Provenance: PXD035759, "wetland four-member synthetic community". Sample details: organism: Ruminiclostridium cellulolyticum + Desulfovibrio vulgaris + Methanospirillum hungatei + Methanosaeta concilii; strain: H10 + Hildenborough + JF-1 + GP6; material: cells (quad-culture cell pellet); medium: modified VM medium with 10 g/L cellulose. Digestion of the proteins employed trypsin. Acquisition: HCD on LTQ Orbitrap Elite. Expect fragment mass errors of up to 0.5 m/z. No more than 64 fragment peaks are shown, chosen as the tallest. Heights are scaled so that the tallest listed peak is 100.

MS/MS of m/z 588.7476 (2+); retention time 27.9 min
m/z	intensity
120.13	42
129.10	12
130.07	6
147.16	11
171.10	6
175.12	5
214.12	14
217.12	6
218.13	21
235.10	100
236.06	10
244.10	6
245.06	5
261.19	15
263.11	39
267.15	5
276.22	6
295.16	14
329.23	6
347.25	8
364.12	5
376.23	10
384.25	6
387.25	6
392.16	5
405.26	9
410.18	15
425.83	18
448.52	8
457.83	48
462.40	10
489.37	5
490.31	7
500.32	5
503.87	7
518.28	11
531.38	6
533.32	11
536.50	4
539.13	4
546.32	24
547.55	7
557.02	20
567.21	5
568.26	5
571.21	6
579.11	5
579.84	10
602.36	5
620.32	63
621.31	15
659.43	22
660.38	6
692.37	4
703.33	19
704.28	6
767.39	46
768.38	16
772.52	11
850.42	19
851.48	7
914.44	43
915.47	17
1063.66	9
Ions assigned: 147.16 y1, 218.13 y2, 347.25 y3, 462.40 y4, 533.32 y5, 267.15 y5^2, 620.32 y6, 767.39 y7, 384.25 y7^2, 914.44 y8, 457.83 y8^2, 531.38 y9^2, 263.11 b2, 410.18 b3, 129.10 y1-H2O, 329.23 y3-H2O, 602.36 y6-H2O, 392.16 b3-H2O, 539.13 b4-H2O, 235.10 a2, 579.84 parent-H2O^2, 120.13 imm(F), 621.31 y6 13C, 768.38 y7 13C, 915.47 y8 13C
Rank 1: DFFM[Oxidation]SADEAK
Match confidence: 99%
Chemical formula: C51H73N11O19S | Theoretical neutral mass: 1175.4805 Da | Share of listed intensity explained: 61% | Backbone bonds with an ion: 9 of 9 | Source protein: ATP-dependent Clp protease proteolytic subunit (clpP, B8I8F5) | Position in protein: 172-181 | Taxon: Ruminiclostridium cellulolyticum | Measured neutral mass: 1175.481 Da | Stretches of unproven order: none